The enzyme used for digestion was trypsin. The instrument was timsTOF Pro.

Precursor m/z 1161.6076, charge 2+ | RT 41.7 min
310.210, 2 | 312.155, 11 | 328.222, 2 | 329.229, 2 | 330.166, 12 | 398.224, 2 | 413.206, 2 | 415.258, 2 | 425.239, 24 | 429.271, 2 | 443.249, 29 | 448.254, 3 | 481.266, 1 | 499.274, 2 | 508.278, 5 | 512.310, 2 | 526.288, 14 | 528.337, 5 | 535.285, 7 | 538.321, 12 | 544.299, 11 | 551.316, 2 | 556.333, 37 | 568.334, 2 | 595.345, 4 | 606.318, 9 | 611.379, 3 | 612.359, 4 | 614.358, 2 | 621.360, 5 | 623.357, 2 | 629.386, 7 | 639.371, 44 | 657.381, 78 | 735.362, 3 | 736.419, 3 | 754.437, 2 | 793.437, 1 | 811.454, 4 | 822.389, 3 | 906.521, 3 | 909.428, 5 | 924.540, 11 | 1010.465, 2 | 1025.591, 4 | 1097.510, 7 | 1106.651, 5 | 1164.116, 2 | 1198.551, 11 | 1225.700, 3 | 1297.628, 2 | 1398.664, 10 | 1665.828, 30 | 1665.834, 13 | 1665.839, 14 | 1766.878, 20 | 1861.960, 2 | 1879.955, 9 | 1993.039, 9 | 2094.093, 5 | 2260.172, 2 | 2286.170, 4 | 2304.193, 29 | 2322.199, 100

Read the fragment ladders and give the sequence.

Precursor m/z 1161.6076 at 2+ works out to 2321.201 Da neutral mass.

From the C-terminus, the y series, with water plus one proton (19.018) as its origin:
y 448.254: +429.236 = unidentified residues
y 535.285: +87.031 = S
y 606.318: +71.033 = A
y 735.362: +129.044 = E
y 822.389: +87.027 = S
y 909.428: +87.039 = S
y 1010.465: +101.037 = T
y 1097.510: +87.045 = S
y 1198.551: +101.041 = T
y 1297.628: +99.077 = V
y 1398.664: +101.036 = T
y 1665.828: +267.164 = unidentified residues
y 1766.878: +101.050 = T
y 1879.955: +113.077 = L/I
y 1993.039: +113.084 = L/I
y 2094.093: +101.054 = T
Gap between the last y ion and the whole peptide (MH+): 228.11 = possibly D + L/I, or E + V

b series read N-terminus first; origin at a proton (1.007):
b 330.166: +329.159 = unidentified residues
b 443.249: +113.083 = L/I
b 556.333: +113.084 = L/I
b 657.381: +101.048 = T
b 754.437: +97.056 = P
b 811.454: +57.017 = G
b 924.540: +113.086 = L/I
b 1025.591: +101.051 = T
b 1225.700: +200.109 = possibly L/I + S, or T + V

The steps fix <gap 228.11>TLLTPGLTVTSTSSEAS<gap 429.236>, where a mass stands for residues that they leave open. Leu and Ile weigh the same, so both are written L.

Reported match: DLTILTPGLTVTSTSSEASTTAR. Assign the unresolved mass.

228.11 = DL (calculated 228.111)
429.236 = TTAR (calculated 429.234)
Its calculated mass is 2321.196 Da, and the precursor gives 2321.201.

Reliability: high
Fragment annotation:
- 2322.20: precursor
- 657.38: b6
- 639.37: b6-H2O
- 556.33: b5
- 1665.83: y17
- 443.25: b4
- 425.24: b4-H2O
- 1766.88: y18
- 330.17: b3
- 538.32: b5-H2O
- 924.54: b9
- 312.16: b3-H2O
- 1198.55: y12
- 1398.66: y14
- 1993.04: y20
- 1879.96: y19
- 606.32: y6
- 1097.51: y11
- 629.39: a6
- 535.29: y5
- 528.34: a5
- 909.43: y9
- 2094.09: y21
- 1106.65: b11-H2O
- 1025.59: b10
- 811.45: b8
- 735.36: y7
- 1225.70: b12
- 448.25: y4
- 906.52: b9-H2O
- 822.39: y8
- 736.42: b7-H2O
- 1297.63: y13
- 429.27: internal TILT
- 1861.96: y19-H2O
- 310.21: internal LTI-H2O
- 415.26: a4
- 754.44: b7
- 1010.47: y10
- 328.22: internal LTI
- 793.44: b8-H2O